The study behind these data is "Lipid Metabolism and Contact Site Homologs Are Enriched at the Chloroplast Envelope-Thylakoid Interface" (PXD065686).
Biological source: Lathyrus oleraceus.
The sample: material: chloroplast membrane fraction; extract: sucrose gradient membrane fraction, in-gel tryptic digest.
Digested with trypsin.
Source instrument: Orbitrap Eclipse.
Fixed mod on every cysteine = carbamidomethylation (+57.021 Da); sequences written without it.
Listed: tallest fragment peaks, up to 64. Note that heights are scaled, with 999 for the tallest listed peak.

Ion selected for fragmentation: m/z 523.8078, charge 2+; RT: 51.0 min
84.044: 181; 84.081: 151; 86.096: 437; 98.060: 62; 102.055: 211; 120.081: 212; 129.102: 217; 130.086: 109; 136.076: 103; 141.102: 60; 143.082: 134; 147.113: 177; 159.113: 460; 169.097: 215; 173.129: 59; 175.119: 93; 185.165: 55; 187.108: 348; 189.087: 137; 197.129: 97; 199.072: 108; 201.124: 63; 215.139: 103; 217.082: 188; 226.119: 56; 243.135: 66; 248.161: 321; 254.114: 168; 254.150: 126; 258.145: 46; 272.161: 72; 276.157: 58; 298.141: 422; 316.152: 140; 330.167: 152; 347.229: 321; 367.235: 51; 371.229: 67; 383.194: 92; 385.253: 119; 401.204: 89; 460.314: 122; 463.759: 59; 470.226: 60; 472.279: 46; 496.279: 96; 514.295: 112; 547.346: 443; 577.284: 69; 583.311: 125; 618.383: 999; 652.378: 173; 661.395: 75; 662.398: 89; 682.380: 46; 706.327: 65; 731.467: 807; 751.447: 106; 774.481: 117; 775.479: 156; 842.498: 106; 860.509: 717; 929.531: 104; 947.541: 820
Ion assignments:
84.044: immonium E-H2O
84.081: immonium K-NH3
86.096: immonium L/I
102.055: immonium E
129.102: y(1)-H2O
130.086: y(1)-NH3
147.113: y(1)
159.113: a(2)
169.097: b(2)-H2O
173.129: internal-SI-CO
187.108: b(2)
189.087: internal-SE-CO
199.072: internal-SE-H2O
201.124: internal-SI
215.139: internal-EL-CO
217.082: internal-SE
243.135: internal-EL
248.161: y(2)
254.150: internal-LAS-H2O
272.161: internal-LAS
298.141: b(3)-H2O
316.152: b(3)
330.167: internal-SEL
347.229: y(3)
371.229: internal-ASIV
401.204: internal-SELA
460.314: y(4)
547.346: y(5)
618.383: y(6)
682.380: b(7)-H2O
731.467: y(7)
842.498: y(8)-H2O
860.509: y(8)
929.531: y(9)-H2O
947.541: y(9)
Interpretation: VSELASIVTK
Confidence: 0.99
Runners-up: none found
Monoisotopic mass: 1045.6019 Da
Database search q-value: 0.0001
Source protein: UDP-sulfoquinovose synthase (KIW84_032577, A0A9D5AYW1)
Organism: Pisum sativum
Measured neutral mass: 1045.601 Da